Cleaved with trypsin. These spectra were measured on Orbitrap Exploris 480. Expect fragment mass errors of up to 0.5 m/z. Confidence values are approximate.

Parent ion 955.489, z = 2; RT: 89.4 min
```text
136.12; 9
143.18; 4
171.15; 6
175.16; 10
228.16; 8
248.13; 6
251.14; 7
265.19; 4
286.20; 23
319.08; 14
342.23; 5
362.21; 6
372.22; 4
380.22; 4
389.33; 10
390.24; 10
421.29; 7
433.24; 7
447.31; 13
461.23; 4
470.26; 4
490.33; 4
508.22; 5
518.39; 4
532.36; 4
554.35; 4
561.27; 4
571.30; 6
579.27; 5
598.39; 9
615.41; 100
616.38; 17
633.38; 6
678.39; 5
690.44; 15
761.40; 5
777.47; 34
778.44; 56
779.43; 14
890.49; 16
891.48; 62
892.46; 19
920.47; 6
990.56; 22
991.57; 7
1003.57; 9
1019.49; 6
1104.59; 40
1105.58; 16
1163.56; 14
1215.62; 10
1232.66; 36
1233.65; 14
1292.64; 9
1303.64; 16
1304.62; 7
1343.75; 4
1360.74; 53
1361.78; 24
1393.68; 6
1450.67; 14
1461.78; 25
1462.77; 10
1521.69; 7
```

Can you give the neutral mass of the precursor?
Neutral mass = 2 × (m/z − 1.00728) = 1908.963 Da.

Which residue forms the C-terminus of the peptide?
Arginine, symbol R.

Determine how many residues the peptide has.
17 residues long.

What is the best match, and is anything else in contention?
VADYTGAQNVLYPETIR
Posterior probability: 99%

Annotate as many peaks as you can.
imm. Y 136.12 | a2 143.18 | b2 171.15 | y1 175.16 | b3 286.20 | y3-NH3 372.22 | y3 389.33 | a4 421.29 | y4 518.39 | b5-H2O 532.36 | a6 579.27 | y5-NH3 598.39 | y5 615.41 | y5 iso1 616.38 | b7 678.39 | y6-NH3 761.40 | y6 778.44 | y6 iso1 779.43 | y7 891.48 | y7 iso1 892.46 | b9 920.47 | y8 990.56 | b10 1019.49 | y9 1104.59 | y9 iso1 1105.58 | y10-NH3 1215.62 | y10 1232.66 | y10 iso1 1233.65 | y11 1303.64 | y11 iso1 1304.62 | y12-NH3 1343.75 | y12 1360.74 | y12 iso1 1361.78 | y13 1461.78 | y13 iso1 1462.77 | b14 1521.69